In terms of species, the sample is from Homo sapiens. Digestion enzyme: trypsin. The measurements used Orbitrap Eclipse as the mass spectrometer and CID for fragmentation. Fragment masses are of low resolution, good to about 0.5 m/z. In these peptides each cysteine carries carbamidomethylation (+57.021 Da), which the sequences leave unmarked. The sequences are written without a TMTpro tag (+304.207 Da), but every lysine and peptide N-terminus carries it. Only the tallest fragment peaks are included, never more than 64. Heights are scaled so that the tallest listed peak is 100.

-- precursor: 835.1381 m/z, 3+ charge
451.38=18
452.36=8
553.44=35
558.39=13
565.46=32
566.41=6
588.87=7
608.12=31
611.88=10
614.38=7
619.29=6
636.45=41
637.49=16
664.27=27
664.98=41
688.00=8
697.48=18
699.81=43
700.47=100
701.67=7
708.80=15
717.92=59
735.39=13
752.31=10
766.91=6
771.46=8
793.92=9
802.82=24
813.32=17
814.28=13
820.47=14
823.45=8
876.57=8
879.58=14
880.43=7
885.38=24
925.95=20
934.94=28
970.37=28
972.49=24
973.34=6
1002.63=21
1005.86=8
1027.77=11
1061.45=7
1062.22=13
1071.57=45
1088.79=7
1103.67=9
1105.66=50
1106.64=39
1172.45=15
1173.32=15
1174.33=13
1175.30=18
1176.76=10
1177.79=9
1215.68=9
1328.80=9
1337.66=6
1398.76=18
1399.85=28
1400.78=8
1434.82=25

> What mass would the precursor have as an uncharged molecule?
A neutral mass of 2502.392 Da follows from (m/z − 1.00728) × 3.

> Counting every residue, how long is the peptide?
A total of 17 residues.

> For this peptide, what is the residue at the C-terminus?
Residue: lysine (K).

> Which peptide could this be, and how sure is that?
RFMQTFVLAPEGSVANK (99%)

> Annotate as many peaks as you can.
[(451.38, "y1"), (553.44, "y8(2+)"), (558.39, "b6(2+)"), (565.46, "y2"), (566.41, "y2 isotope"), (588.87, "y9(2+)"), (608.12, "b7(2+)"), (636.45, "y3"), (637.49, "y3 isotope"), (664.27, "b8(2+)"), (699.81, "b9(2+)"), (735.39, "y4"), (813.32, "b11(2+)"), (879.58, "y6"), (880.43, "y6 isotope"), (885.38, "b13(2+)"), (934.94, "b14(2+)"), (970.37, "b15(2+)"), (1105.66, "y8"), (1106.64, "y8 isotope"), (1176.76, "y9"), (1177.79, "y9 isotope"), (1398.76, "b9")]

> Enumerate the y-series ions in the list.
y1, y2, y3, y4, y6, y8 and y9.

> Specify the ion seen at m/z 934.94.
Peak at m/z 934.94, assigned b14(2+): the first 14 residues (RFMQTFVLAPEGSV), charge 2+.

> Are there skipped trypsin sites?
Missed after R1; count 1.